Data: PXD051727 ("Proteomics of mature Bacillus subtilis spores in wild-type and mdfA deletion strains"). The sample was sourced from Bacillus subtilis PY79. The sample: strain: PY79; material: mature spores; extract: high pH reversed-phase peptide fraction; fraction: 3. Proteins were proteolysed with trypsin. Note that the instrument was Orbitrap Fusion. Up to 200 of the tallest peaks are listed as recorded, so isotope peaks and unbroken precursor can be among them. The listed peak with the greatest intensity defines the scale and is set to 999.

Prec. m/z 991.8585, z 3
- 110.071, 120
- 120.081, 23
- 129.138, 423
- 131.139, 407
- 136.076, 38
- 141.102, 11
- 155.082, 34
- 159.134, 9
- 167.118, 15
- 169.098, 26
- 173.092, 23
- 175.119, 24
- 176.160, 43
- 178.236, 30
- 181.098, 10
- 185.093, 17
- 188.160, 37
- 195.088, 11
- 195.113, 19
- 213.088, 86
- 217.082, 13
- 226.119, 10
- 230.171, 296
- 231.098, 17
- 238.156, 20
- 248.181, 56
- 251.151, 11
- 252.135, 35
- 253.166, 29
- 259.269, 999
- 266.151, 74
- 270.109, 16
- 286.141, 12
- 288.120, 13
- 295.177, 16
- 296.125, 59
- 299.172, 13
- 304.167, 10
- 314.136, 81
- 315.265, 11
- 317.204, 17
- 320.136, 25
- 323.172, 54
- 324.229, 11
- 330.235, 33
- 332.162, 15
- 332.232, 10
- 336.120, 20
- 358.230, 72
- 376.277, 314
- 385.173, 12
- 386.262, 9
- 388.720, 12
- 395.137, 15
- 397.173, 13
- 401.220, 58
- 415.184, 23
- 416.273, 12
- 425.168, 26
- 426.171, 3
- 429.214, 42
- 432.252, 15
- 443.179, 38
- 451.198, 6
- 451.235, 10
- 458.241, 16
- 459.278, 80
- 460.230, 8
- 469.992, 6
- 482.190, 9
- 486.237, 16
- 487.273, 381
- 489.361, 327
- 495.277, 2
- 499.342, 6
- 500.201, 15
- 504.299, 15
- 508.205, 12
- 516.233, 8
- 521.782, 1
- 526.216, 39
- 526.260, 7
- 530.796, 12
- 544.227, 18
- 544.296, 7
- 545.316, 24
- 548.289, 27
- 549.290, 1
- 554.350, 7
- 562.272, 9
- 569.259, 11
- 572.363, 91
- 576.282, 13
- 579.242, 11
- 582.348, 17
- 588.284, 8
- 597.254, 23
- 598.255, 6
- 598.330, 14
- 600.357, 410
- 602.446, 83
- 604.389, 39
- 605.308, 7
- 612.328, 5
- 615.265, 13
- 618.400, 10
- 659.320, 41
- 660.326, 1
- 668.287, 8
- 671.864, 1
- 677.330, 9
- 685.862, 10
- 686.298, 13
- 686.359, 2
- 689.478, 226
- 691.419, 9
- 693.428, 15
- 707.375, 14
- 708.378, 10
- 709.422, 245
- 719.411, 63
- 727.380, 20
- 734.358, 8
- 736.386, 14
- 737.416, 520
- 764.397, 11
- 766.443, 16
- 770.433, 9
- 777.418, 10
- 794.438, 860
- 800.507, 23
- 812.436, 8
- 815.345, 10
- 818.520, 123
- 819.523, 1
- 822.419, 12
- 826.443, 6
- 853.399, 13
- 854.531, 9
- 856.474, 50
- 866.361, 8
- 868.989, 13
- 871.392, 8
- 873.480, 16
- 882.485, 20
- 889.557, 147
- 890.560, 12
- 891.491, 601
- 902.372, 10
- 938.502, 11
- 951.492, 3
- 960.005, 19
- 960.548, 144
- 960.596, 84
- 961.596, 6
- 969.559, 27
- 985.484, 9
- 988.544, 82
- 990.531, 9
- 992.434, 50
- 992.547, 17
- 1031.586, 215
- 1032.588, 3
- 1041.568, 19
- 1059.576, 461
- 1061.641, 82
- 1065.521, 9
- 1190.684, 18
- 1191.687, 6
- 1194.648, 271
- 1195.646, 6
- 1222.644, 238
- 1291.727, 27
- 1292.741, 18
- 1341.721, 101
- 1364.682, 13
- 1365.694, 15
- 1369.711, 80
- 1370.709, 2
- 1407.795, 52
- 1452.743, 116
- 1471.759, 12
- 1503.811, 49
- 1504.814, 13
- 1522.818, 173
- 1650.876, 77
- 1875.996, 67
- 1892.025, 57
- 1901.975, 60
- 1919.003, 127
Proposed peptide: [+229.1629]-QELHGPPAYFTPDTETAAESILK[+229.1629]
ID confidence: firm
Matched intensity: 74%; Protein: Probable metallo-hydrolase YflN (yflN, O34409); Protein positions: 206-228; Organism: Bacillus subtilis; Stretches of unproven order: P12-D13
Explained peaks:
- 110.07: immonium H
- 120.08: immonium F
- 129.14: reporter ion
- 131.14: reporter ion
- 136.08: immonium Y
- 141.10: PA-CO internal
- 155.08: GP internal
- 167.12: PP-CO internal
- 169.10: PA internal
- 173.09: TA internal
- 185.09: PD-CO internal
- 195.09: HG internal
- 195.11: PP internal
- 213.09: PD internal
- 217.08: DT internal
- 230.17: intact tag
- 231.10: TE internal
- 251.15: LH internal
- 252.14: GPP internal
- 266.15: PPA internal
- 270.11: AES-H2O internal
- 288.12: AES internal
- 296.13: TPD-H2O internal
- 314.14: TPD internal
- 323.17: GPPA internal
- 330.24: a1
- 332.16: PAY internal
- 358.23: b1
- 376.28: y1
- 388.72: b5-H2O++
- 415.18: TPDT internal
- 429.21: PPAY internal
- 443.18: PDTE internal
- 459.28: a2
- 487.27: b2
- 489.36: y2
- 521.78: b8-NH3++
- 544.23: PDTET internal
- 572.36: a3
- 576.28: PPAYF internal
- 582.35: b3-H2O
- 600.36: b3
- 602.45: y3
- 615.27: PDTETA internal
- 677.33: PPAYFT internal
- 689.48: y4
- 709.42: a4
- 719.41: b4-H2O
- 737.42: b4
- 766.44: a5
- 777.42: b5-NH3
- 794.44: b5
- 800.51: y5-H2O
- 818.52: y5
- 819.52: y5 isotope
- 873.48: b6-H2O
- 889.56: y6
- 890.56: y6 isotope
- 891.49: b6
- 960.55: a7
- 960.60: y7
- 961.60: y7 isotope
- 988.54: b7
- 1031.59: a8
- 1032.59: a8 isotope
- 1041.57: b8-H2O
- 1059.58: b8
- 1061.64: y8
- 1190.68: y9
- 1191.69: y9 isotope
- 1194.65: a9
- 1195.65: a9 isotope
- 1222.64: b9
- 1291.73: y10
- 1292.74: y10 isotope
- 1341.72: a10
- 1369.71: b10
- 1370.71: b10 isotope
- 1452.74: b11-H2O
- 1503.81: y12
- 1504.81: y12 isotope